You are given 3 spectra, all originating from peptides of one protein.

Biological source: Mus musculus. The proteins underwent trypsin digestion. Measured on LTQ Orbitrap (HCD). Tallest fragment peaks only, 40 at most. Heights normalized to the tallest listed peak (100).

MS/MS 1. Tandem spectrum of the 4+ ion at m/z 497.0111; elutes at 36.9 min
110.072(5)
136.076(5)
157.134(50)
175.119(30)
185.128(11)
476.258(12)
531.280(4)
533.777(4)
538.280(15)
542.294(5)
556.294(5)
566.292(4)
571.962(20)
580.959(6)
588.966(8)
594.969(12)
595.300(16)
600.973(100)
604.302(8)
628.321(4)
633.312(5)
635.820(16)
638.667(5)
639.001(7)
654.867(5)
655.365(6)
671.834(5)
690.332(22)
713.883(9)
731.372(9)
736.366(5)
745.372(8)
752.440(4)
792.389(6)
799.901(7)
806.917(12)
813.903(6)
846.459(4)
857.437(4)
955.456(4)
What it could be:
  ALSTGEK[+28.0313]GFGYK[+28.0313]GSSFHR (90%)
Peaks accounted for: 110.072 is immonium H; 136.076 is immonium Y; 157.134 is a2; 175.119 is y1; 185.128 is b2; 476.258 is y12(3+); 533.777 is y9(2+); 538.280 is y14(3+); 571.962 is y15(3+); 600.973 is y16(3+); 633.312 is y5; 635.820 is y11(2+); 638.667 is y17(3+); 639.001 is y17(3+) M+1; 690.332 is y6; 713.883 is y12(2+); 806.917 is y14(2+); 846.459 is y7; 857.437 is y15(2+)

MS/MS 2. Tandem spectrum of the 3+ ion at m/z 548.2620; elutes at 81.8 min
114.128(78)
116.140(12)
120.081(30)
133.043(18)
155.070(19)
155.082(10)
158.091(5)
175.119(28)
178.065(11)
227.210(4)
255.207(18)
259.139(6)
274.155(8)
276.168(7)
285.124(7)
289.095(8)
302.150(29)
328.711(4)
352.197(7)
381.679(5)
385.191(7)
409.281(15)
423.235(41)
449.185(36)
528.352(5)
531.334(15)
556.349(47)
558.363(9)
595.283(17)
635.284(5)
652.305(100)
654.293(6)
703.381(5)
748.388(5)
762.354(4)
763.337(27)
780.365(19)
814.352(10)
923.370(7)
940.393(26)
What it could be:
  [+28.0313]-IIPGFM[+15.9949]C[+57.0215]QGGDFTR (90%)
Peaks accounted for: 114.128 is a1; 120.081 is immonium F; 133.043 is immonium C(cam); 155.082 is int PG; 158.091 is y1-NH3; 175.119 is y1; 227.210 is a2; 255.207 is b2; 259.139 is y2-NH3; 276.168 is y2; 289.095 is int C[+57.0215]Q; 302.150 is int PGF; 381.679 is y7-H2O(2+); 409.281 is b4; 423.235 is y3; 449.185 is int PGFM[+15.9949]; 528.352 is a5; 556.349 is b5; 595.283 is y5; 635.284 is y6-NH3; 652.305 is y6; 703.381 is b6; 762.354 is y7-H2O; 763.337 is y7-NH3; 780.365 is y7; 923.370 is y8-NH3; 940.393 is y8

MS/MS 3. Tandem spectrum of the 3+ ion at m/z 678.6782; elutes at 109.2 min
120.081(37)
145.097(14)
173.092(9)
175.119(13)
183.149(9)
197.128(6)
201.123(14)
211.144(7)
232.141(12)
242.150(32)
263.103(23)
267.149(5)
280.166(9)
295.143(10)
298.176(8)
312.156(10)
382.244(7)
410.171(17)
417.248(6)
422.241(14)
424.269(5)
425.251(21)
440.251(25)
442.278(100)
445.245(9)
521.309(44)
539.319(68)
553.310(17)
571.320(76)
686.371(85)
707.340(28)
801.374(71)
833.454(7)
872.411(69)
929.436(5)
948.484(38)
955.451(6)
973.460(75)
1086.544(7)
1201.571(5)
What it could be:
  [+28.0313]-VNPTVFFDITADDEPLGR (90%)
Peaks accounted for: 120.081 is immonium F; 145.097 is int TA-CO; 173.092 is int TA; 175.119 is y1; 183.149 is int PL-CO; 201.123 is int TV; 211.144 is int PL; 232.141 is y2; 242.150 is b2; 263.103 is int FD; 267.149 is int FF-CO; 280.166 is int PTV-H2O; 295.143 is int FF; 298.176 is int PTV; 410.171 is int FFD; 422.241 is b4-H2O; 424.269 is y4-H2O; 425.251 is y4-NH3; 440.251 is b4; 442.278 is y4; 445.245 is int PTVF; 521.309 is b5-H2O; 539.319 is b5; 553.310 is y5-H2O; 571.320 is y5; 707.340 is int PTVFFD; 801.374 is y7; 833.454 is b7; 872.411 is y8; 948.484 is b8; 955.451 is y9-H2O; 973.460 is y9; 1086.544 is y10; 1201.571 is y11

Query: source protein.
Peptidyl-prolyl cis-trans isomerase A (Ppia, P17742).

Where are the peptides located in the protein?
VNPTVFFDITADDEPLGR (2-19), ALSTGEKGFGYKGSSFHR (38-55), IIPGFMCQGGDFTR (56-69).

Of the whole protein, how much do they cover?
Coverage = 50/164 residues = 30%.